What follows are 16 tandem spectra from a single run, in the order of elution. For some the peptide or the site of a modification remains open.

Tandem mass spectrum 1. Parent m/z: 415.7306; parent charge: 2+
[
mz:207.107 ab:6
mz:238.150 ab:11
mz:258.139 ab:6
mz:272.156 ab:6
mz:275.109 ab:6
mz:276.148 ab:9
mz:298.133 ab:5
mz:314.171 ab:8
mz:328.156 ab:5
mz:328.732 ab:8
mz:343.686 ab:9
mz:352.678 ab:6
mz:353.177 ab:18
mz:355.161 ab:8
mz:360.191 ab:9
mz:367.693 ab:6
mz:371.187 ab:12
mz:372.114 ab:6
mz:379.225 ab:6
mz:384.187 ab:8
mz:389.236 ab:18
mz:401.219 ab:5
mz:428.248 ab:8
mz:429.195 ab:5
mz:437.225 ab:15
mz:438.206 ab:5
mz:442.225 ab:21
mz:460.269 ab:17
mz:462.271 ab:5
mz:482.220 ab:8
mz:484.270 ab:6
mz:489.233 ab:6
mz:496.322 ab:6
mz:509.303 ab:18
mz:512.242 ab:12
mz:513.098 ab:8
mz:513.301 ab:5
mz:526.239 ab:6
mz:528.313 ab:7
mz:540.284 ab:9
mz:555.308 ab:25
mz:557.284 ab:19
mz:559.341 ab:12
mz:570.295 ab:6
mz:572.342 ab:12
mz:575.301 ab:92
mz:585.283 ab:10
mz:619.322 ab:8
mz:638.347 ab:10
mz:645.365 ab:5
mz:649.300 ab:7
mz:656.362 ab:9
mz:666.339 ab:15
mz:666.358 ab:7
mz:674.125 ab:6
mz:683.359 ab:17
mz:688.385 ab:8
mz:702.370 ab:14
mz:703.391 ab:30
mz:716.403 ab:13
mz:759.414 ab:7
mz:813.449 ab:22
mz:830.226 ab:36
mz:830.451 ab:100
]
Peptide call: unidentified

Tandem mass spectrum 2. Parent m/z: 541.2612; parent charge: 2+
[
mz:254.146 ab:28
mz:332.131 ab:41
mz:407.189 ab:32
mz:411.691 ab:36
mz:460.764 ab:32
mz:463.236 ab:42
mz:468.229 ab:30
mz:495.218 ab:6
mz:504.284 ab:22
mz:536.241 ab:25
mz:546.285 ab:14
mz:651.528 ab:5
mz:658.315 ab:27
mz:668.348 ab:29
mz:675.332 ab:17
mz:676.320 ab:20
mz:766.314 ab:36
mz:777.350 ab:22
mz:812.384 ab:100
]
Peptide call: no confident match

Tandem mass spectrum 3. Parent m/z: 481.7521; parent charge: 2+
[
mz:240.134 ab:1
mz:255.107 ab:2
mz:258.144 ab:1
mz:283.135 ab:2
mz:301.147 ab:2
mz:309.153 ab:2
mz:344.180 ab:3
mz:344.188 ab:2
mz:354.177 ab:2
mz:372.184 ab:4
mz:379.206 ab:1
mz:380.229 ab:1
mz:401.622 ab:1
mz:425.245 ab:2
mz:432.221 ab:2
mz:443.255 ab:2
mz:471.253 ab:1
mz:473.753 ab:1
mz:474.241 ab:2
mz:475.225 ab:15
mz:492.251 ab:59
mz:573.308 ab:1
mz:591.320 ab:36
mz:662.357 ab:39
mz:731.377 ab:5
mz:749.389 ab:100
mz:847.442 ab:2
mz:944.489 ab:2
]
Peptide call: none found

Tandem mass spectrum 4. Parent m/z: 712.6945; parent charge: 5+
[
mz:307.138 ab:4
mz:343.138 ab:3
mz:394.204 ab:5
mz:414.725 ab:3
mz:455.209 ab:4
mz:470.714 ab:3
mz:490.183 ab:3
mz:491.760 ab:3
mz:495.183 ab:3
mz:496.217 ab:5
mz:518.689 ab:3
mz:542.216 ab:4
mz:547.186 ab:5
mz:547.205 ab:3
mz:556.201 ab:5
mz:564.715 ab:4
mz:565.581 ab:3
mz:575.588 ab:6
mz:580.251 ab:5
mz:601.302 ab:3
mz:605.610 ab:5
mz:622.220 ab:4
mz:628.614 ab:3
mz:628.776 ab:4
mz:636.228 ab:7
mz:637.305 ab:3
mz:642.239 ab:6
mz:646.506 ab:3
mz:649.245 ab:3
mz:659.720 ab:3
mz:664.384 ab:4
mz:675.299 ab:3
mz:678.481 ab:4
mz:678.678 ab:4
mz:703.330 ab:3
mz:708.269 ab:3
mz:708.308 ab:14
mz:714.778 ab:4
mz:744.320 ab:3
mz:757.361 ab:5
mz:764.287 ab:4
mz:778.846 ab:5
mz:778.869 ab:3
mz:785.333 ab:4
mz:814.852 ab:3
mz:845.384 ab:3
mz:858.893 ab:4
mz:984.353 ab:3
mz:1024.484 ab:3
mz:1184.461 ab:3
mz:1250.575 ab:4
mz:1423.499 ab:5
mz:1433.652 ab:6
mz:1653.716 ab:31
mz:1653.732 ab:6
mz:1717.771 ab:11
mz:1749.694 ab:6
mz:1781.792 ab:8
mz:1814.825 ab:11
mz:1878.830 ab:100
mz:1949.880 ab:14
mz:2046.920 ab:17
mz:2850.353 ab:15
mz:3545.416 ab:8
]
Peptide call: GNC[Carbamidomethyl]FC[Carbamidomethyl]YGHASQC[Carbamidomethyl]APAPGAPAHAEGM[Oxidation]VHGAC[Carbamidomethyl]IC[Carbamidomethyl]K
ID confidence: very likely
Explained peaks: 307.138 is y2, 580.251 is y4, 708.308 is y6, 845.384 is y7, 778.846 is y14^2, 1653.732 is y15, 575.588 is y16^3, 1781.792 is y17, 1878.830 is y18, 1949.880 is y19, 2046.920 is y20, 678.481 is y31^5, 1717.771 is y17-64, 1814.825 is y18-64, 394.204 is internal PAPGA, 678.678 is y31^5 M+1

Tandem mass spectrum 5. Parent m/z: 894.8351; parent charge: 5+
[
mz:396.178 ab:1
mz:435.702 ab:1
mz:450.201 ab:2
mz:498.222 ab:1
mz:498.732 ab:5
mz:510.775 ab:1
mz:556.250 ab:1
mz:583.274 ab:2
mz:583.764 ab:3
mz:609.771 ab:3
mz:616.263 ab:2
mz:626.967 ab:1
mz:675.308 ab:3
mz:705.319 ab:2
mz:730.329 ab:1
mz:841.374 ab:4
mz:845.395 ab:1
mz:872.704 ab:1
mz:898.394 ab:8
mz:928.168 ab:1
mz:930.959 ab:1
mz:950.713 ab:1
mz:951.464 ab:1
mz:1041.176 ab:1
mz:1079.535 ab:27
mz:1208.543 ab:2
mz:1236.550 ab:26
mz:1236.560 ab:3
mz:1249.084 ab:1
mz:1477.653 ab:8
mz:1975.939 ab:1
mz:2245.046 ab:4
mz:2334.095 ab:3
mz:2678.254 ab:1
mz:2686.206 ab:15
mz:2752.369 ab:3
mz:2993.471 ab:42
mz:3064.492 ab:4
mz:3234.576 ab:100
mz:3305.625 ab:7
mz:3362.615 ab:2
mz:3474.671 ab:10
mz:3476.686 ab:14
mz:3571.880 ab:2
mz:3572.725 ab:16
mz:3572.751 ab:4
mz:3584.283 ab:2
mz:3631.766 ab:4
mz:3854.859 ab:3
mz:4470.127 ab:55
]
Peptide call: no reliable match

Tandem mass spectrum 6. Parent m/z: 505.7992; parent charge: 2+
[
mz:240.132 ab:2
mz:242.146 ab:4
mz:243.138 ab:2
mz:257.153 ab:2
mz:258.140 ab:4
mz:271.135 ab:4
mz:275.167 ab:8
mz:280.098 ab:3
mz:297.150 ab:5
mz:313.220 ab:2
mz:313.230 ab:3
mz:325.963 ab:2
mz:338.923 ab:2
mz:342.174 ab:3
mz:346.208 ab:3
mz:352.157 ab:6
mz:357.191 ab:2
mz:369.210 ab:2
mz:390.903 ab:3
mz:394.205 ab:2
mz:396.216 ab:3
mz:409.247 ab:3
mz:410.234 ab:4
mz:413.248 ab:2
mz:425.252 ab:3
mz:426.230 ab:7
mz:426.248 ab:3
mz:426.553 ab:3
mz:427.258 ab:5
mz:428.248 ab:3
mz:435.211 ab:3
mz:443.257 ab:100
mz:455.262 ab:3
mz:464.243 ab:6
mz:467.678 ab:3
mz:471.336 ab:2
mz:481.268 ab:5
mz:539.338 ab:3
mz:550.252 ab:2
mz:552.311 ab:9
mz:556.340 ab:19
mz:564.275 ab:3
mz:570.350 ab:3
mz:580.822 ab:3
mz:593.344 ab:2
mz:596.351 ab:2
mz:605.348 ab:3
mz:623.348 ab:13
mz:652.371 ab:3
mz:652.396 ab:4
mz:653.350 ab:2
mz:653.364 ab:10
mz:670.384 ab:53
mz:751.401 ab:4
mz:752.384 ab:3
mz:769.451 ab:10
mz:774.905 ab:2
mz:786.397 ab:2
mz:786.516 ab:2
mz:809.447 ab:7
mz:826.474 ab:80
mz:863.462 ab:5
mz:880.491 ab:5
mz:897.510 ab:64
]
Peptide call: none found

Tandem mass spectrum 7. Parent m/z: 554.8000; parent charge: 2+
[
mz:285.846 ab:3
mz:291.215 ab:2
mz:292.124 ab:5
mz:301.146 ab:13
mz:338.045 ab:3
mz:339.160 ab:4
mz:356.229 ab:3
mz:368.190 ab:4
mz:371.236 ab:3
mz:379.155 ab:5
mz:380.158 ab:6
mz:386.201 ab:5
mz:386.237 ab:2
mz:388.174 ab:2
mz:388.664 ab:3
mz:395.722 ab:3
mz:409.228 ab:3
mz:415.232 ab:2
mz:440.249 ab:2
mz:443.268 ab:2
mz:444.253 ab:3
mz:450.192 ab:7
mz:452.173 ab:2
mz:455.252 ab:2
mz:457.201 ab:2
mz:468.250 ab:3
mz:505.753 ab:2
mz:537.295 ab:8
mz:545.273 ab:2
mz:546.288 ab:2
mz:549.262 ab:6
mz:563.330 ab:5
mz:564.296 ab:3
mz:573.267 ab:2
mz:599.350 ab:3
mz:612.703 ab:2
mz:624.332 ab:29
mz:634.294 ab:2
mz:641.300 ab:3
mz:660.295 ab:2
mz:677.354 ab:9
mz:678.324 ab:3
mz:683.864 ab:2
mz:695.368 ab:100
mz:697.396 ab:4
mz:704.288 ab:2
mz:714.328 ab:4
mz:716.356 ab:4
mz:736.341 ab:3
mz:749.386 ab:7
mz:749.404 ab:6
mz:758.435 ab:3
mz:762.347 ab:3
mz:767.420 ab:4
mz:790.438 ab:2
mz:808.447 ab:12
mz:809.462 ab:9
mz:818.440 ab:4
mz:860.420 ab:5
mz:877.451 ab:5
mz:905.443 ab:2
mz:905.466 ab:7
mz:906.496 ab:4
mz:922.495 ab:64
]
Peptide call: no peptide assigned

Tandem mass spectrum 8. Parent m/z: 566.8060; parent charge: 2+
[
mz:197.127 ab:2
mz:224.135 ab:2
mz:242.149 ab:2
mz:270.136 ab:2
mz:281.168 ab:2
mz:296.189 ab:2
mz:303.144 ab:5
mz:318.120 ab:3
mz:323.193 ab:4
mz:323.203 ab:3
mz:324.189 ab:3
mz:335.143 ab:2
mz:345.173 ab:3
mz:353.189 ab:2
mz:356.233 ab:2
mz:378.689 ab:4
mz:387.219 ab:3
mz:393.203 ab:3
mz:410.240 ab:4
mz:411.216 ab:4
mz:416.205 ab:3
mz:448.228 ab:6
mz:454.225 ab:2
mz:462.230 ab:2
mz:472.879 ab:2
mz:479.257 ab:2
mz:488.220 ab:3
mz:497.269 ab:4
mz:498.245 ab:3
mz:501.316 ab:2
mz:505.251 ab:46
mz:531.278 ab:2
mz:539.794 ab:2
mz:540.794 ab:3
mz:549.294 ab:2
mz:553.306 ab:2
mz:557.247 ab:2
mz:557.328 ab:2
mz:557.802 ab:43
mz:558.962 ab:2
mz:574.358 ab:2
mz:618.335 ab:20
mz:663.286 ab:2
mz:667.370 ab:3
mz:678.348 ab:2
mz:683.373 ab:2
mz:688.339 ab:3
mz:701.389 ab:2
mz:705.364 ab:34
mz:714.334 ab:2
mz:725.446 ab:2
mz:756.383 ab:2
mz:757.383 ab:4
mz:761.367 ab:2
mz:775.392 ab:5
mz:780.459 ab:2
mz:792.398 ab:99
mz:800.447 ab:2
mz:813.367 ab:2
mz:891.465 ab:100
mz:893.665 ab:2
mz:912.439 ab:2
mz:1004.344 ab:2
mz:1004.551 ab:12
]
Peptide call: QIVSSIGLC[Carbamidomethyl]R
ID confidence: near certain
Explained peaks: 335.143 is y2, 448.228 is y3, 505.251 is y4, 618.335 is y5, 705.364 is y6, 353.189 is y6^2, 792.398 is y7, 891.465 is y8, 1004.551 is y9, 242.149 is b2, 318.120 is y2-17, 488.220 is y4-17, 688.339 is y6-17, 224.135 is b2-18, 323.203 is b3-18, 324.189 is b3-17, 410.240 is b4-18, 411.216 is b4-17, 497.269 is b5-18, 498.245 is b5-17, 667.370 is b7-18, 780.459 is b8-18, 557.802 is prec-18^2, 345.173 is internal SSIG, 387.219 is internal IVSS

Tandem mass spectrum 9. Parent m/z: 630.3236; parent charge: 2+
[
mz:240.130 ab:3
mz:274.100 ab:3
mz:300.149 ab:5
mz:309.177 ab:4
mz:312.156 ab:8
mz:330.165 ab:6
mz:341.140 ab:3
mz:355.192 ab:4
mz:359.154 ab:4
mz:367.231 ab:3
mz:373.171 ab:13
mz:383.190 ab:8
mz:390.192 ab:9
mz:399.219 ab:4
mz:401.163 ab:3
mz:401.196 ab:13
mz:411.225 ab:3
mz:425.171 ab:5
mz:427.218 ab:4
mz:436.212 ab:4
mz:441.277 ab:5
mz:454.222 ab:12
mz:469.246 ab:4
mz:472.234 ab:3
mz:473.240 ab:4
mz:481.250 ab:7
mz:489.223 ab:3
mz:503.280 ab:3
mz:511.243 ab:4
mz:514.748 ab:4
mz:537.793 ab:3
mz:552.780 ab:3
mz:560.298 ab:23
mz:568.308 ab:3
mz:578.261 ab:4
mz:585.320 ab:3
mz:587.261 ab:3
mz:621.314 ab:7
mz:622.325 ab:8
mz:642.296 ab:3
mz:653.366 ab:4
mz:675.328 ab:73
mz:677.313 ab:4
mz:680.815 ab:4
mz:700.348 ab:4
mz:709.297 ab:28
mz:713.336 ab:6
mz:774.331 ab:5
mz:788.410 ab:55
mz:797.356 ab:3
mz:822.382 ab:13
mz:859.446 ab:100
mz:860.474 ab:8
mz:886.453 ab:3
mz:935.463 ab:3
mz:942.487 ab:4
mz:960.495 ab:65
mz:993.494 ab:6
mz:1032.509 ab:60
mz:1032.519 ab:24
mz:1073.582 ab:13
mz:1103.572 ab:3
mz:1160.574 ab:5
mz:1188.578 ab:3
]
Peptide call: VGAPLIC[Carbamidomethyl]C[Carbamidomethyl]EIK
ID confidence: very likely
Explained peaks: 709.297 is y5, 822.382 is y6, 935.463 is y7, 1032.519 is y8, 1160.574 is y10, 621.314 is prec-18^2

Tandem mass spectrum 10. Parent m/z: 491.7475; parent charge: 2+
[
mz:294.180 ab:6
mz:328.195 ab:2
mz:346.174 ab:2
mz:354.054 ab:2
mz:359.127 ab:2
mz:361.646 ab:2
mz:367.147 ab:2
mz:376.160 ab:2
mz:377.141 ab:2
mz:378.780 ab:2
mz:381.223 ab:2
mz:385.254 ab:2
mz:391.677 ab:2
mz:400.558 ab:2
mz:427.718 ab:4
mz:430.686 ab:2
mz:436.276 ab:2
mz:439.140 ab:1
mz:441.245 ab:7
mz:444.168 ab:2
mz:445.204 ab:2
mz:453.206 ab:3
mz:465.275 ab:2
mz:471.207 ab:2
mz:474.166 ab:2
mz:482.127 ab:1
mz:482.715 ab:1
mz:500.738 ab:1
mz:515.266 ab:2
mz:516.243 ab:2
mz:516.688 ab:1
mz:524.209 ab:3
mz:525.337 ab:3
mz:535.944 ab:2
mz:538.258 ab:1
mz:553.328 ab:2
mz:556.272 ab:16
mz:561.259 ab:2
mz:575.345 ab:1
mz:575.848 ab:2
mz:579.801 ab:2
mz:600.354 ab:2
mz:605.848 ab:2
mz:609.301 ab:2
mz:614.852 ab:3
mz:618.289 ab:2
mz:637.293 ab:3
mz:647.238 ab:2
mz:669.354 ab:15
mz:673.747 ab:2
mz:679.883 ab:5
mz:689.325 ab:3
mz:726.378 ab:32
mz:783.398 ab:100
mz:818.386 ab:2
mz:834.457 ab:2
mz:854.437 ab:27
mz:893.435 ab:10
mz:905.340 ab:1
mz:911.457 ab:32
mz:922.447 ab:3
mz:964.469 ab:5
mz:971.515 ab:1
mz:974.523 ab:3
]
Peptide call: not identified

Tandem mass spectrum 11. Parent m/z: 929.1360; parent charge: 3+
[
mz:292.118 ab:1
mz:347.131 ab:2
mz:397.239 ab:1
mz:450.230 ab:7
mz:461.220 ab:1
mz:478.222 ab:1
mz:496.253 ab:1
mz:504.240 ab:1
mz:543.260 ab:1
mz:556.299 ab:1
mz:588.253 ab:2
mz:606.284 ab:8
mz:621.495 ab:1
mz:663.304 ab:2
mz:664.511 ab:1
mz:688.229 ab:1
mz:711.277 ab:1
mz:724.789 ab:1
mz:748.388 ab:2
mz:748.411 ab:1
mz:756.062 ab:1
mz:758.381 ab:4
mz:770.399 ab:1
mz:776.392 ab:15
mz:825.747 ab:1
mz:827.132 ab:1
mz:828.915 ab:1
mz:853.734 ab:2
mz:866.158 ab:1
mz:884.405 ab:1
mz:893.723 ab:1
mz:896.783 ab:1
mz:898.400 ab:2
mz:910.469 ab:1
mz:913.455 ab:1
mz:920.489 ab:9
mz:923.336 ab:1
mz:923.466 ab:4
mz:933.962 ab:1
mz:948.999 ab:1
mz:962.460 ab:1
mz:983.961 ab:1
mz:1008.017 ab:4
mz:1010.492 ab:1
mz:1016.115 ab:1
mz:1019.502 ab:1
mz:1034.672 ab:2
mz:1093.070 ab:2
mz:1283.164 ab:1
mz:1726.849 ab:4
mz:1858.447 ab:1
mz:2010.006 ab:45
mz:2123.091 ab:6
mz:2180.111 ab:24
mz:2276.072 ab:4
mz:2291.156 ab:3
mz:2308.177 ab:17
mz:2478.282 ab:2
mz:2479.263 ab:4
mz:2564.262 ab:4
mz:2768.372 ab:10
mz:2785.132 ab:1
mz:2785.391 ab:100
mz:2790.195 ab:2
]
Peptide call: no peptide assigned

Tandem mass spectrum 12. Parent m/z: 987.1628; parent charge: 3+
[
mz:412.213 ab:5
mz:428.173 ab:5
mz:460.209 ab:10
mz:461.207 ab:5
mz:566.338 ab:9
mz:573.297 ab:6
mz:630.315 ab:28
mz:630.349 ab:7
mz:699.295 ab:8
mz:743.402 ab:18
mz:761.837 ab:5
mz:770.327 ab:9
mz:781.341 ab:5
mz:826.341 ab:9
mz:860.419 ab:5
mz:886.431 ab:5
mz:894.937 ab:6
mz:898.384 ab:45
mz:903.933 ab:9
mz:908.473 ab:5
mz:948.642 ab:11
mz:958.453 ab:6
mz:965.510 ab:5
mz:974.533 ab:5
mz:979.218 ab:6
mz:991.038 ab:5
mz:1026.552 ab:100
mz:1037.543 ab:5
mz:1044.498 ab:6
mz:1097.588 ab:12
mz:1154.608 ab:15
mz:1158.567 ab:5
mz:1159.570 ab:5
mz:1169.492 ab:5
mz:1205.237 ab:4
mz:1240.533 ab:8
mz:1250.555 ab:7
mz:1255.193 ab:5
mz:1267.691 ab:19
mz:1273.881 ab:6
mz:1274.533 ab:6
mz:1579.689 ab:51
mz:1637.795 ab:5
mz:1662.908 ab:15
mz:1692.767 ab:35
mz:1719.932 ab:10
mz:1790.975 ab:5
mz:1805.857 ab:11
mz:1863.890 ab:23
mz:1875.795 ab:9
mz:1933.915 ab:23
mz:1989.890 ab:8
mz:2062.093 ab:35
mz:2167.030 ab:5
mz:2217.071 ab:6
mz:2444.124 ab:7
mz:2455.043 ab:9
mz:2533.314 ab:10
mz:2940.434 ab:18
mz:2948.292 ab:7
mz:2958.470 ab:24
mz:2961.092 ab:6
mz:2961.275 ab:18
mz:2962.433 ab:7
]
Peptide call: unassigned

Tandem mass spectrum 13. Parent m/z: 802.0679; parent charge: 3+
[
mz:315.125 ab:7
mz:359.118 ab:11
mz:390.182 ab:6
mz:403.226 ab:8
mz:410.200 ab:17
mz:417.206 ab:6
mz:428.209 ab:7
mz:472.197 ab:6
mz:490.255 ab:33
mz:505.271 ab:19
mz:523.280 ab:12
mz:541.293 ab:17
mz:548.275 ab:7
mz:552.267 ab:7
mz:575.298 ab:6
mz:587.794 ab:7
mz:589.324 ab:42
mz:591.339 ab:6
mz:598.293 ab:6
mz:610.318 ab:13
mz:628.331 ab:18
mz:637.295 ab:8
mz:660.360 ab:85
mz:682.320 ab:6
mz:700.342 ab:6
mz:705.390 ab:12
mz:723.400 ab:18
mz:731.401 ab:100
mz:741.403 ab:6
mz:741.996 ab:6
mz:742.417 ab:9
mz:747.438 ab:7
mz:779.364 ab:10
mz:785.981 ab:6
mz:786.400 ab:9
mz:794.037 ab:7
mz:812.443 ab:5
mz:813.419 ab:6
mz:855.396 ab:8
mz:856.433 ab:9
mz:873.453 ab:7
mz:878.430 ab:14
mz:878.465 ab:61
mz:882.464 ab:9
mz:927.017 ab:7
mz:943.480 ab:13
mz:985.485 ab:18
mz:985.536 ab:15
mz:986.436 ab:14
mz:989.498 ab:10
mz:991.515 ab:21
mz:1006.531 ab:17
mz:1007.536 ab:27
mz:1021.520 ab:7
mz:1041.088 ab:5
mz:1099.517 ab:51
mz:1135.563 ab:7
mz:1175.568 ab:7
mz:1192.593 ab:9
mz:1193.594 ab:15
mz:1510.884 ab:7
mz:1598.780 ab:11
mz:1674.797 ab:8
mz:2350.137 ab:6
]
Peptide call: AGPTTLSIDENIGEQFAAVSIDR
ID confidence: near certain
Explained peaks: 403.226 is y3, 490.255 is y4, 589.324 is y5, 660.360 is y6, 731.401 is y7, 878.465 is y8, 1006.531 is y9, 1135.563 is y10, 1192.593 is y11, 428.209 is b5, 541.293 is b6, 628.331 is b7, 741.403 is b8, 856.433 is b9, 985.485 is b10, 1099.517 is b11, 989.498 is y9-17, 1175.568 is y11-17, 587.794 is y11-18^2, 410.200 is b5-18, 523.280 is b6-18, 610.318 is b7-18, 723.400 is b8-18, 315.125 is internal GEQ, 359.118 is internal DEN, 472.197 is internal IDEN

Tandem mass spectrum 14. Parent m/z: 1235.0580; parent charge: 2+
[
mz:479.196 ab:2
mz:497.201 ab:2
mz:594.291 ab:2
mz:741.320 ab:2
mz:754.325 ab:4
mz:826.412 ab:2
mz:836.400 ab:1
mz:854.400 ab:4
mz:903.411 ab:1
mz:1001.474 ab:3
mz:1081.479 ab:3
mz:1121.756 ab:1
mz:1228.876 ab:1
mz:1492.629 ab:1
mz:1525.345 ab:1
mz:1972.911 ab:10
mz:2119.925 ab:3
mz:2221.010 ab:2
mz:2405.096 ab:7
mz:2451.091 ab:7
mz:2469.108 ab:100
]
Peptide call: FTTM[Oxidation]PFLFC[Carbamidomethyl]NINNVC[Carbamidomethyl]NFASR
ID confidence: very likely
Explained peaks: 594.291 is y5, 754.325 is y6, 1081.479 is y9, 1972.911 is y16, 2119.925 is y17, 2221.010 is y18, 497.201 is b4, 741.320 is b6, 854.400 is b7, 1001.474 is b8, 479.196 is b4-18, 836.400 is b7-18, 826.412 is a7, 2469.108 is prec

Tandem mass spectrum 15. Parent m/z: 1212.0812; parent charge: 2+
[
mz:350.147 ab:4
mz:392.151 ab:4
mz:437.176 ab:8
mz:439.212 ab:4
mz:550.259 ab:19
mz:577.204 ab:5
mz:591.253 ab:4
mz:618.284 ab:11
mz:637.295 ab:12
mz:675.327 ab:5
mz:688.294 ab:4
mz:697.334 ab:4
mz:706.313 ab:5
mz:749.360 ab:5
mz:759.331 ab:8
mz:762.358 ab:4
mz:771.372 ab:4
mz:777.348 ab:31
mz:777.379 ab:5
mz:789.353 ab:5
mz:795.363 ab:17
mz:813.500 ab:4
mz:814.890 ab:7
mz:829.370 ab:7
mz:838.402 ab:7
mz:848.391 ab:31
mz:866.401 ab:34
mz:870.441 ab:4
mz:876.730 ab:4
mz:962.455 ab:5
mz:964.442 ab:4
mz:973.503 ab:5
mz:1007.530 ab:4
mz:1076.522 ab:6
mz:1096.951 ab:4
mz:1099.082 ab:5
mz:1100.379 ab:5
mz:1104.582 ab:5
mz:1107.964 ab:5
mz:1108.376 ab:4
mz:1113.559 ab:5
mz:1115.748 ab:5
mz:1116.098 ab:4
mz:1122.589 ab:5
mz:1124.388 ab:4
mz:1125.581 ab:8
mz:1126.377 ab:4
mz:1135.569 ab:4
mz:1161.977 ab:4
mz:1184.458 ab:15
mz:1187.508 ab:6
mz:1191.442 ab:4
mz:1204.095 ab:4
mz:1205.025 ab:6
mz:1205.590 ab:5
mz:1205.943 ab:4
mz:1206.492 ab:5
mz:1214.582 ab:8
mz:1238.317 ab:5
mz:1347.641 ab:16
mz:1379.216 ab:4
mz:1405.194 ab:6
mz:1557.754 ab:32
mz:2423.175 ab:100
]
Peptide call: SYWLSSAAPLPM[Oxidation]MPLSEEEIR
ID confidence: toss-up
Next best: SYWLSSAAPLPMM[Oxidation]PLSEEEIR, toss-up
Positional isomers that this scan does not fully resolve.
Explained peaks for the leading candidate: 675.327 is y5, 762.358 is y6, 1347.641 is y11, 1557.754 is y13, 814.890 is y14^2, 437.176 is b3, 550.259 is b4, 637.295 is b5, 795.363 is b7, 866.401 is b8, 1076.522 is b10, 706.313 is b6-18, 777.348 is b7-18, 848.391 is b8-18, 838.402 is a8

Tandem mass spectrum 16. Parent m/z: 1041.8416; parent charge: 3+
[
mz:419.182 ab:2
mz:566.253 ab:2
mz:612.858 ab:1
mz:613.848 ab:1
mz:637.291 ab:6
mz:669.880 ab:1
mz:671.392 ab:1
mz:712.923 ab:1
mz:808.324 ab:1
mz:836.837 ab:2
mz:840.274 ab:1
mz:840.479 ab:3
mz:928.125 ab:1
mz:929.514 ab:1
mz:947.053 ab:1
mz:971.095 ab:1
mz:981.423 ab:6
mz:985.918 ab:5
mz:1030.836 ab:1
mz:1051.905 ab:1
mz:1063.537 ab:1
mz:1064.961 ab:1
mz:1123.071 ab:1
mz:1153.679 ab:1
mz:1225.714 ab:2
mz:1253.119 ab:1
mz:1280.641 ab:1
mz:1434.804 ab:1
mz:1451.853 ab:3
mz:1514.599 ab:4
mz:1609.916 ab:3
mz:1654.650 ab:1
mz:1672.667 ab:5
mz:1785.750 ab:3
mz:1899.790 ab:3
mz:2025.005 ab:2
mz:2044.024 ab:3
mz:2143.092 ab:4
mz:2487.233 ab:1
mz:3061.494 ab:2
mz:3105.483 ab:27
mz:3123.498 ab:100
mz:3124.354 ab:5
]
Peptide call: VKLQELESLIANLGTGDDM[Oxidation]VTDQAFEDR
ID confidence: very likely
Explained peaks: 419.182 is y3, 566.253 is y4, 637.291 is y5, 981.423 is y8, 1514.599 is y13, 808.324 is y14^2, 1672.667 is y15, 836.837 is y15^2, 1785.750 is y16, 1899.790 is y17, 985.918 is y18^2, 840.479 is b7, 1153.679 is b10, 612.858 is b11^2, 669.880 is b12^2, 1451.853 is b13, 1609.916 is b15, 2044.024 is b19, 2143.092 is b20, 2487.233 is b23, 1654.650 is y15-18, 1434.804 is b13-17, 1063.537 is b20-17^2, 3123.498 is prec

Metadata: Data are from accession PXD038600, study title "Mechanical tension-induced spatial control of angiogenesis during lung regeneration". Origin (species): Mus musculus. The study asks how altered mechanical forces after unilateral pneumonectomy spatially control blood vessel formation during mouse lung regrowth. Extracellular matrix was isolated from proximal and peripheral lung regions of sham-operated and pneumonectomy-treated mice (three each) and profiled by proteomics. Conditions of this sample: strain: C57BL/6; material: lung; extract: extracellular matrix. The peptides come from proteins digested with trypsin. Acquisition instrument: Q Exactive HF.